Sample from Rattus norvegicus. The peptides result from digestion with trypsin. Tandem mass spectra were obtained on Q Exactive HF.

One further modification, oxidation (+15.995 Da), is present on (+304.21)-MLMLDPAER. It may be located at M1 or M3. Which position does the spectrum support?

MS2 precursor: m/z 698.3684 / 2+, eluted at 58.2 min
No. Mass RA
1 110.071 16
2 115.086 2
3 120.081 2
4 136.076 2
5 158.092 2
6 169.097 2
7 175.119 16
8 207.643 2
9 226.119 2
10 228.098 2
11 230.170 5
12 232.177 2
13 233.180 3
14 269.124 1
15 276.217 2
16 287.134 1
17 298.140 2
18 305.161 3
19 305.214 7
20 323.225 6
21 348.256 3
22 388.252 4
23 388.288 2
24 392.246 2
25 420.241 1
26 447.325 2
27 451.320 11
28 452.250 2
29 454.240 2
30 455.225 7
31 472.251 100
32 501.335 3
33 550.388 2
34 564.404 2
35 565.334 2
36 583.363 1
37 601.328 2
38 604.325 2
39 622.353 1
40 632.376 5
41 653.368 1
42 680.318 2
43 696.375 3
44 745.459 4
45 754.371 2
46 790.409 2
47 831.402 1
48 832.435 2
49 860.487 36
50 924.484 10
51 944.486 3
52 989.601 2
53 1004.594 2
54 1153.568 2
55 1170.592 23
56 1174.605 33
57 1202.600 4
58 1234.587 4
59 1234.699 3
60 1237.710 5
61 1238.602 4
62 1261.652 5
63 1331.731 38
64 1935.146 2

(+304.21)-M(+15.99)LMLDPAER, modified at M1. M1, not M3, is consistent with b1 at 452.250, b2 at 565.334 and y8 at 944.486.

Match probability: 99%
Annotated peaks:
472.251  y4
860.487  b5-CH4SO
175.119  y1
924.484  b5
305.214  tag ion
455.225  y4-NH3
632.376  b3-CH4SO
745.459  b4-CH4SO
501.335  b2-CH4SO
944.486  y8
696.375  b3
158.092  y1-NH3
565.334  b2
452.250  b1
298.140  int. PAE
454.240  y4-H2O
831.402  y7
287.134  y2-NH3